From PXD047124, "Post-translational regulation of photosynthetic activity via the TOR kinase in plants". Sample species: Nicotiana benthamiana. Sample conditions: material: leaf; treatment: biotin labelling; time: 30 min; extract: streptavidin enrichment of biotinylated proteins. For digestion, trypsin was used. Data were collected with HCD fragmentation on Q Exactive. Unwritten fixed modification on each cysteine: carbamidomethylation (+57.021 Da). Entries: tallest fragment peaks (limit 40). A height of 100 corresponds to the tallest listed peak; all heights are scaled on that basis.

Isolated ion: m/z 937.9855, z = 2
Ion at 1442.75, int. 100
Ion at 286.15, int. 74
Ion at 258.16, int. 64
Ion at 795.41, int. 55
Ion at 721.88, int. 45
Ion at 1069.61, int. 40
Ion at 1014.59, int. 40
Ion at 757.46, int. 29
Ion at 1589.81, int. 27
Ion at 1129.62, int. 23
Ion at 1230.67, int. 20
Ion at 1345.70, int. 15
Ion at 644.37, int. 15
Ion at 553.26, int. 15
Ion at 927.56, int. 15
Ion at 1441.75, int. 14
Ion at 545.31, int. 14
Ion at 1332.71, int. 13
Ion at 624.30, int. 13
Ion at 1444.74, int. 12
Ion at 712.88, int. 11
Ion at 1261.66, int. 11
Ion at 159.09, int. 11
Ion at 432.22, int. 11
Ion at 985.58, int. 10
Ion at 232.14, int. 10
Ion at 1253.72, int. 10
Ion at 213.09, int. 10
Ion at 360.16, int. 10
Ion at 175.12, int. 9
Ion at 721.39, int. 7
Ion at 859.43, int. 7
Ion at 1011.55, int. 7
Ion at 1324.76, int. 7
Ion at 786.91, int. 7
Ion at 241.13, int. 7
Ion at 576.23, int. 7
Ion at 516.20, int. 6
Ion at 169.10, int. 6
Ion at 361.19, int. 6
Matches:
  WVFPDTN(+0.98)SGIIVLAEGR	99%
Elemental formula: C86H131N21O26
Theoretical neutral mass: 1873.9574 Da
Mass error: -0.5 ppm
Cleavages seen: 14 of 16
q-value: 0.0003
Fragment annotation: Imm-W at 159.09, y1 at 175.12, internal PD at 213.09, y2 at 232.14, a2 at 258.16, b2 at 286.15, internal FPD at 360.16, y3 at 361.19, y4 at 432.22, y5 at 545.31, y6 at 644.37, y14-H2O^2+ at 712.88, y14^2+ at 721.88, y7 at 757.46, y15^2+ at 795.41, y9 at 927.56, y10 at 1014.59, y11 at 1129.62, y12 at 1230.67, y13 at 1345.70, y14 at 1442.75, y15 at 1589.81